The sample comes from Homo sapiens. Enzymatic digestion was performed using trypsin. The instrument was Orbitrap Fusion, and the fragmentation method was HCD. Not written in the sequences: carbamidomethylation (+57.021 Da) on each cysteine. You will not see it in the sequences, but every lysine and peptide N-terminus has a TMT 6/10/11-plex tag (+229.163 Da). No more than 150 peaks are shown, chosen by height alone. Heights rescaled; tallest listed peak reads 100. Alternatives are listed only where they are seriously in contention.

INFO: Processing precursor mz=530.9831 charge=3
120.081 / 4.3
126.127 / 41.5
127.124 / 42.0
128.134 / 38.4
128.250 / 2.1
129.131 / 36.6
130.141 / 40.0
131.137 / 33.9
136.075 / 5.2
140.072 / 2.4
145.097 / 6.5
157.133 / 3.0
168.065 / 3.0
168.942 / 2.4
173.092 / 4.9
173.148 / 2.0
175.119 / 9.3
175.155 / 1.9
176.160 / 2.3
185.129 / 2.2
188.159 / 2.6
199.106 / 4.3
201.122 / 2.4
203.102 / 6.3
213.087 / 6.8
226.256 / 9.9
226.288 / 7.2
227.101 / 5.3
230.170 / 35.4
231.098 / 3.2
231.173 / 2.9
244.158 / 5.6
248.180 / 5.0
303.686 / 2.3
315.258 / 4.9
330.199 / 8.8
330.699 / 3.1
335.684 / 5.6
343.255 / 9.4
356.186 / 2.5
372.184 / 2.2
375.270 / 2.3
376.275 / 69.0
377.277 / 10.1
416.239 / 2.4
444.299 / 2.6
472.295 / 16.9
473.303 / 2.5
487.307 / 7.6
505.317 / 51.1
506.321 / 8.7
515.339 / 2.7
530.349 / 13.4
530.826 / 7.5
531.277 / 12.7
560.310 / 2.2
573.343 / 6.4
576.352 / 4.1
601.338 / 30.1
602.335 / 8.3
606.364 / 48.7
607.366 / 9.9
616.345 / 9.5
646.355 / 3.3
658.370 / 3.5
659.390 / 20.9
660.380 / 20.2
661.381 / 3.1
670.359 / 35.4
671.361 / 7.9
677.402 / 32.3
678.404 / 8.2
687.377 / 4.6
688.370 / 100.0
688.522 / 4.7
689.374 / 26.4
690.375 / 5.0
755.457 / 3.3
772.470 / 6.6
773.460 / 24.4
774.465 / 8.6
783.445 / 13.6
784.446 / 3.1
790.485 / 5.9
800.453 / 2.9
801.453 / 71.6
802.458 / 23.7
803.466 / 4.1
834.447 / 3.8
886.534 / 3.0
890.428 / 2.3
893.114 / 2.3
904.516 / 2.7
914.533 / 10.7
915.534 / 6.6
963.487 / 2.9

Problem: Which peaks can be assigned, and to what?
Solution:
mz,ion
376.275,y1 +K
505.317,y2 +E
606.364,y3 +T
303.686,y3^2
677.402,y4 +A
790.485,y5 +L
343.255,b1 +L
472.295,b2 +E
601.338,b3 +E
688.370,b4 +S
801.453,b5 +L
914.533,b6 +L
487.307,y2-H2O
244.158,y2-H2O^2
659.390,y4-H2O
660.380,y4-NH3
330.199,y4-H2O^2
772.470,y5-H2O
773.460,y5-NH3
670.359,b4-H2O
783.445,b5-H2O
315.258,a1
444.299,a2
573.343,a3
145.097,internal AT-CO
157.133,internal LA-CO
173.092,internal AT
185.129,internal LA
201.122,internal SL
203.102,internal TE-CO
213.087,internal TE-H2O
231.098,internal TE
230.170,tag ion
126.127,tag reporter
127.124,tag reporter
128.134,tag reporter
129.131,tag reporter
130.141,tag reporter
131.137,tag reporter
231.173,tag ion M+1
330.699,y4-H2O^2 M+1
377.277,y1 M+1
506.321,y2 M+1
607.366,y3 M+1
661.381,y4-NH3 M+1
671.361,b4-H2O M+1
678.404,y4 M+1
689.374,b4 M+1
690.375,b4 M+2
774.465,y5-NH3 M+1
784.446,b5-H2O M+1
802.458,b5 M+1
803.466,b5 M+2
915.534,b6 M+1

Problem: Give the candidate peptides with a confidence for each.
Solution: {"LEESLLATEK": "99%"}

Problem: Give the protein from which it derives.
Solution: Kinesin-like protein KIF15 (KIF15, Q9NS87), residues 959 to 968.

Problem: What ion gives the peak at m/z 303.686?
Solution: The signal at m/z 303.686 is annotated y3^2: the last 3 residues (TEK), charge 2+.

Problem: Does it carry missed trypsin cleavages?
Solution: There are none.